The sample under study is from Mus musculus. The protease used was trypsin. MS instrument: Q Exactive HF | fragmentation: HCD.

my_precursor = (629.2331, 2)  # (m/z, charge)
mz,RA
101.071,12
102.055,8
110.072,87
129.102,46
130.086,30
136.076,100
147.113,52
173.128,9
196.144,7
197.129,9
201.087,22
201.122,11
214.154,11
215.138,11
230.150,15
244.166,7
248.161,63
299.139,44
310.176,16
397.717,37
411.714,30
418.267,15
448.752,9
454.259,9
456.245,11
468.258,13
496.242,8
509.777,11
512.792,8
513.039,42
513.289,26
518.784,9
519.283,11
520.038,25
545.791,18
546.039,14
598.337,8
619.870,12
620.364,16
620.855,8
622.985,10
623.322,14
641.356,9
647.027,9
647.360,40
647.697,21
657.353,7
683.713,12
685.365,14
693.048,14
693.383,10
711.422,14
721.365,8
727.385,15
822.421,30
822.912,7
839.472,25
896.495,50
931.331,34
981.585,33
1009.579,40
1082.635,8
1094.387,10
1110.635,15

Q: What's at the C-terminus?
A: Lysine (K)

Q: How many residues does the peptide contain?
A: 10 amino acid residues.

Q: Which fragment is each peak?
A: y1 +K at 147.113, y2 +Y at 310.176, y4 +AD at 496.242, y8 at 931.331, y9 +Y at 1094.387, y1-H2O at 129.102, y1-NH3 at 130.086, a2 at 299.139, immonium Y at 136.076

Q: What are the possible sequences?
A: YYCNCDADYK
Confidence in the match: 0.99

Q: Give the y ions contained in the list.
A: y1, y2, y4, y8 and y9.

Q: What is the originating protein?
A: Contactin-associated protein-like 2 (Cntnap2, Q9CPW0), residues 741 to 750.